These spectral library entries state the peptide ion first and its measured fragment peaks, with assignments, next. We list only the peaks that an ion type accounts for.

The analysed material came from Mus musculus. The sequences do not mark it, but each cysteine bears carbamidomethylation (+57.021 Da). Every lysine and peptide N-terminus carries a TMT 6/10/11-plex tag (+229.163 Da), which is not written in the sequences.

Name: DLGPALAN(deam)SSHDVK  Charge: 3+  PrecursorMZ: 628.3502
MZ 110.072 INT 46 Imm-H
MZ 225.099 INT 5 int(SH)
MZ 230.171 INT 100 whole tag
MZ 253.094 INT 9 int(HD)
MZ 345.198 INT 18 b1
MZ 364.220 INT 15 y4^2
MZ 376.277 INT 38 y1
MZ 430.288 INT 5 a2
MZ 458.282 INT 11 b2
MZ 475.345 INT 42 y2
MZ 515.304 INT 37 b3
MZ 590.373 INT 48 y3
MZ 655.400 INT 16 a5
MZ 683.395 INT 60 b5
MZ 704.382 INT 5 y12-H2O^2
MZ 704.849 INT 5 b12^2
MZ 727.432 INT 9 y4
MZ 768.485 INT 6 a6
MZ 796.480 INT 18 b6
MZ 814.464 INT 7 y5
MZ 867.517 INT 7 b7
MZ 901.495 INT 5 y6
MZ 982.544 INT 16 b8
MZ 1016.523 INT 5 y7
MZ 1069.574 INT 6 b9
MZ 1087.559 INT 4 y8
MZ 1138.598 INT 6 b10-H2O
MZ 1156.606 INT 5 b10
Match confidence: 0.99

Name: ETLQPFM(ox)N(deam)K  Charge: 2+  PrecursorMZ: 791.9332
MZ 120.081 INT 16 Imm-F
MZ 230.171 INT 100 whole tag
MZ 331.218 INT 23 a1
MZ 359.213 INT 40 b1
MZ 376.276 INT 65 y1
MZ 432.266 INT 17 a2
MZ 442.251 INT 6 b2-H2O
MZ 460.261 INT 57 b2
MZ 491.304 INT 14 y2
MZ 545.351 INT 23 a3
MZ 555.335 INT 7 b3-H2O
MZ 573.346 INT 46 b3
MZ 604.315 INT 8 y8-NH3^2
MZ 673.410 INT 24 a4
MZ 701.404 INT 61 b4
MZ 721.410 INT 10 y4-CH4SO
MZ 759.934 INT 18 precursor-CH4SO^2
MZ 818.463 INT 64 y5-CH4SO
MZ 882.463 INT 4 y5
MZ 917.531 INT 14 a6
MZ 945.527 INT 6 b6
MZ 1059.605 INT 4 y7-CH4SO
MZ 1143.588 INT 4 b8-CH4SO
MZ 1160.654 INT 4 y8-CH4SO
Match confidence: 0.99

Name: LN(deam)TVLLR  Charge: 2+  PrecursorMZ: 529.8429
MZ 158.093 INT 17 y1-NH3
MZ 175.120 INT 97 y1
MZ 230.171 INT 100 whole tag
MZ 271.177 INT 17 y2-NH3
MZ 343.255 INT 22 b1
MZ 384.262 INT 11 y3-NH3
MZ 430.288 INT 16 a2
MZ 458.282 INT 29 b2
MZ 459.278 INT 12 b2 M+1
MZ 541.319 INT 21 b3-H2O
MZ 559.330 INT 82 b3
MZ 630.405 INT 14 a4
MZ 640.388 INT 21 b4-H2O
MZ 658.399 INT 98 b4
MZ 771.484 INT 55 b5
Match confidence: 0.90
Other contenders: SLEVILR (prob. 0.10)

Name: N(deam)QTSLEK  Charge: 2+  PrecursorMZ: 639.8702
MZ 230.171 INT 100 whole tag
MZ 345.198 INT 55 b1
MZ 376.276 INT 50 y1
MZ 445.262 INT 13 a2
MZ 473.257 INT 24 b2
MZ 487.309 INT 3 y2-H2O
MZ 505.320 INT 21 y2
MZ 546.310 INT 11 a3
MZ 556.294 INT 3 b3-H2O
MZ 574.304 INT 18 b3
MZ 618.403 INT 15 y3
MZ 630.865 INT 5 precursor-H2O^2
MZ 633.342 INT 8 a4
MZ 643.326 INT 8 b4-H2O
MZ 661.337 INT 29 b4
MZ 705.436 INT 19 y4
MZ 746.427 INT 9 a5
MZ 756.413 INT 5 b5-H2O
MZ 774.421 INT 16 b5
MZ 806.484 INT 18 y5
MZ 875.469 INT 5 a6
MZ 903.465 INT 22 b6
MZ 916.532 INT 3 y6-H2O
MZ 917.517 INT 8 y6-NH3
MZ 934.543 INT 18 y6
Match confidence: 0.99

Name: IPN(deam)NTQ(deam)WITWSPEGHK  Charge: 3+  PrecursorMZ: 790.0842
MZ 110.072 INT 17 Imm-H
MZ 159.092 INT 100 Imm-W
MZ 199.108 INT 11 int(PE-CO)
MZ 213.088 INT 7 int(PN(deam))
MZ 215.140 INT 8 int(IT)
MZ 227.103 INT 16 int(PE)
MZ 230.171 INT 99 whole tag
MZ 257.172 INT 8 y2^2
MZ 285.682 INT 8 y3^2
MZ 315.260 INT 27 a1
MZ 327.131 INT 8 int(PN(deam)N)
MZ 343.255 INT 55 b1
MZ 376.277 INT 69 y1
MZ 398.730 INT 9 y5^2
MZ 513.336 INT 17 y2
MZ 555.336 INT 25 b3
MZ 557.222 INT 6 int(PN(deam)NTQ(deam))
MZ 570.358 INT 30 y3
MZ 669.380 INT 11 b4
MZ 699.398 INT 6 y4
MZ 752.416 INT 6 b5-H2O
MZ 770.427 INT 12 b5
MZ 796.454 INT 47 y5
MZ 871.474 INT 14 a6
MZ 883.487 INT 20 y6
MZ 899.470 INT 73 b6
MZ 1057.556 INT 9 a7
MZ 1069.570 INT 7 y7
MZ 1085.550 INT 21 b7
MZ 1170.615 INT 7 y8
Match confidence: 0.95